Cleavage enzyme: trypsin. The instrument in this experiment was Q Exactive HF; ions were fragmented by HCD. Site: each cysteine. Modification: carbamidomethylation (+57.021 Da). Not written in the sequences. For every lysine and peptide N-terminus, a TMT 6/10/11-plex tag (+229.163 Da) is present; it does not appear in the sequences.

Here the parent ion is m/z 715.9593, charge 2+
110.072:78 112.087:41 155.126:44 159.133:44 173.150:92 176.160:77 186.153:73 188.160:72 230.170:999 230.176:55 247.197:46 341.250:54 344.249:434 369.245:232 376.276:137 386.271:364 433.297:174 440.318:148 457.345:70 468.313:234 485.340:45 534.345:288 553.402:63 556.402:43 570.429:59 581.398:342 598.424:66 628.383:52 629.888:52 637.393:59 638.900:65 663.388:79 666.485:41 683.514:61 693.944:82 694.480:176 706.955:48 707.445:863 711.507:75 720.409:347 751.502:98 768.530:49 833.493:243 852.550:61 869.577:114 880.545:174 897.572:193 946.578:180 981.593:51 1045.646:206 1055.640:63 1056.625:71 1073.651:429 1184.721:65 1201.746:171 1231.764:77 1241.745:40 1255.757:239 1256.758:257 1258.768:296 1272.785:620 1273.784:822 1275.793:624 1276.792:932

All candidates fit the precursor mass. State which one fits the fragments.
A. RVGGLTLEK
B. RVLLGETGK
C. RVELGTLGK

B
Match counts for b and y ions: 6 for A, 15 for B and 7 for C.

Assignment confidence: very high
What each peak is: 112.087 -> Imm-R-NH3, 230.170 -> tag ion, 376.276 -> y1, 386.271 -> b1, 433.297 -> y2, 457.345 -> a2, 468.313 -> b2-NH3, 485.340 -> b2, 534.345 -> y3, 570.429 -> a3, 581.398 -> b3-NH3, 598.424 -> b3, 663.388 -> y4, 683.514 -> a4, 694.480 -> b4-NH3, 706.955 -> precursor-H2O^2, 707.445 -> precursor-NH3^2, 711.507 -> b4, 720.409 -> y5, 751.502 -> b5-NH3, 768.530 -> b5, 833.493 -> y6, 869.577 -> a6, 880.545 -> b6-NH3, 897.572 -> b6, 946.578 -> y7, 981.593 -> b7-NH3, 1045.646 -> y8, 1055.640 -> b8